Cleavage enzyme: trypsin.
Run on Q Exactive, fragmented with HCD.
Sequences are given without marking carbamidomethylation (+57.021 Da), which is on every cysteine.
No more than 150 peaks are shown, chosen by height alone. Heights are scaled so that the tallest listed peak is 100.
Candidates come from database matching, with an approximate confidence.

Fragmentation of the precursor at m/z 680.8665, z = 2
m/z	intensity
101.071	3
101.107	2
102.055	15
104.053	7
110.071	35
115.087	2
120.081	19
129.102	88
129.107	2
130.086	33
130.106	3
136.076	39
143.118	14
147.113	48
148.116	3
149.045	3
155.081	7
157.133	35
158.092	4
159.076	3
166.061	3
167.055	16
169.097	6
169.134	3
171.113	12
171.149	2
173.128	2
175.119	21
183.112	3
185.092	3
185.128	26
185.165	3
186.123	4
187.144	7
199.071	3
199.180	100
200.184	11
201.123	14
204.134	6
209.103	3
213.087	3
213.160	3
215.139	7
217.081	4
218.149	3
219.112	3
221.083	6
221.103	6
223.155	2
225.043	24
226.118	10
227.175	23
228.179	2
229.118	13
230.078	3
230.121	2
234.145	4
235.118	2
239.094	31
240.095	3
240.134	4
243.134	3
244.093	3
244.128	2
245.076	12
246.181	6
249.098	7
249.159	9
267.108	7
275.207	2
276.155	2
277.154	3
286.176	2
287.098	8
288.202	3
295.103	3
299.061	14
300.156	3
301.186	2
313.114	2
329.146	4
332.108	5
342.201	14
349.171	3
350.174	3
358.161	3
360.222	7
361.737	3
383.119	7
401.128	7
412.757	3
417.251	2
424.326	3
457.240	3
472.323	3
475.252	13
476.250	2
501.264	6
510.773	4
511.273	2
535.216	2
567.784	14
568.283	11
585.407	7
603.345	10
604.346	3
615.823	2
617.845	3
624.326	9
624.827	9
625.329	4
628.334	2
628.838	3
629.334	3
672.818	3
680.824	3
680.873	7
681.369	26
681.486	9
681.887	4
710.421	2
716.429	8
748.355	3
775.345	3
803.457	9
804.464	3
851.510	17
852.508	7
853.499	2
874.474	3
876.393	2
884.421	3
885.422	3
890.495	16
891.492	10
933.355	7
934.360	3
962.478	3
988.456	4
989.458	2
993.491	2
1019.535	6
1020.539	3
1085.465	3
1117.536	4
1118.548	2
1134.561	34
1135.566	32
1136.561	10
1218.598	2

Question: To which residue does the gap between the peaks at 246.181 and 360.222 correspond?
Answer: The distance between the peaks is 114.041, which fits the residue mass of asparagine (N), 114.043.

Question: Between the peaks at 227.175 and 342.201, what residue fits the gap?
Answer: The spacing comes out at 115.026. That corresponds to aspartate (D), residue mass 115.027.

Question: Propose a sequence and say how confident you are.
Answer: {"IIDESSLKDNVK": "almost certain"}

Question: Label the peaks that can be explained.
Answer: 101.11 K immonium | 102.06 E immonium | 129.10 y(1)-18 | 130.09 y(1)-17 | 130.11 y(1)-18 isotope | 147.11 y(1) | 148.12 y(1) isotope | 199.18 a(2) | 200.18 a(2) isotope | 227.18 b(2) | 228.18 b(2) isotope | 246.18 y(2) | 329.15 internal DNV | 332.11 internal DES | 342.20 b(3) | 358.16 internal IDE | 360.22 y(3) | 457.24 y(4)-18 | 475.25 y(4) | 501.26 b(9)^2+ | 567.78 y(10)^2+ | 568.28 y(10)^2+ isotope | 603.35 y(5) | 604.35 y(5) isotope | 624.33 y(11)^2+ | 624.83 y(11)^2+ isotope | 625.33 y(11)^2+ 2nd isotope | 680.87 p^2+ | 716.43 y(6) | 803.46 y(7) | 804.46 y(7) isotope | 890.50 y(8) | 891.49 y(8) isotope | 1019.54 y(9) | 1020.54 y(9) isotope | 1117.54 y(10)-17 | 1118.55 y(10)-17 isotope | 1134.56 y(10) | 1135.57 y(10) isotope | 1136.56 y(10) 2nd isotope

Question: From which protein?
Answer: Pyridinium-3,5-bisthiocarboxylic acid mononucleotide nickel insertion protein (larC, A3DCC8, Acetivibrio thermocellus), residues 88 to 99.